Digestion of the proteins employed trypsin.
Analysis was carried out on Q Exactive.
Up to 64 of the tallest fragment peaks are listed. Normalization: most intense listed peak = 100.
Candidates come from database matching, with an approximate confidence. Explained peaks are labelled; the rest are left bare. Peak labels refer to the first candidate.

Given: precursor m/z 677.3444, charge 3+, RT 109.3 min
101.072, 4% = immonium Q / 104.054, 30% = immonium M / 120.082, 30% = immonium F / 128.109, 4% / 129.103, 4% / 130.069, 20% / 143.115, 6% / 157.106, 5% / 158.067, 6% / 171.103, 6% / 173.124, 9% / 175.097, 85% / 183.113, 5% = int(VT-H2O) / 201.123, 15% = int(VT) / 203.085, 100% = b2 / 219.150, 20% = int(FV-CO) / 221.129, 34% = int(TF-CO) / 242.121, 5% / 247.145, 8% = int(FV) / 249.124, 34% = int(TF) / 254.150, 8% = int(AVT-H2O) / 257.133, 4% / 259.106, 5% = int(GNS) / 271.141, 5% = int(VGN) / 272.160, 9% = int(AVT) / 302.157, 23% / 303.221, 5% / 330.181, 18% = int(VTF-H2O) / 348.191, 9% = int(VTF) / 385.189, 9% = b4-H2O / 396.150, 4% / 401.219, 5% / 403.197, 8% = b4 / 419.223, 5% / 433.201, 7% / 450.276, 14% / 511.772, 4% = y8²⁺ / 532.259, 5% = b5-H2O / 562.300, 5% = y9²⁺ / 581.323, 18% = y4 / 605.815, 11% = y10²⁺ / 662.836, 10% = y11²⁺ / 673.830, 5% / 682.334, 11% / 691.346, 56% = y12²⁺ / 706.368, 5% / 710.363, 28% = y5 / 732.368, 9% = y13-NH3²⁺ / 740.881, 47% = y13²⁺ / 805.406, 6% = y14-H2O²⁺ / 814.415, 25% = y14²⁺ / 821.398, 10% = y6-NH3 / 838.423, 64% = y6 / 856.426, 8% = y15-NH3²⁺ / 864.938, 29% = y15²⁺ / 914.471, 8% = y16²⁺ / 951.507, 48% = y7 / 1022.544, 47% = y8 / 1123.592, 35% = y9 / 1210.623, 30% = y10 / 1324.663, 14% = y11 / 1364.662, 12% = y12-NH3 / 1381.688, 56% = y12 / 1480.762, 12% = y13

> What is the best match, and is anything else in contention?
MAVTFVGNSTAIQEMFKR
Confidence: confident, 99%
Other possibilities: none found

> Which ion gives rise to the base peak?
The ion b2 gives the peak at m/z 203.085; it corresponds to the first 2 residues (MA), charge 1+.

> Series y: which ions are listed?
y4, y5, y6, y7, y8, y9, y10, y11, y12, y13, y14, y15 and y16.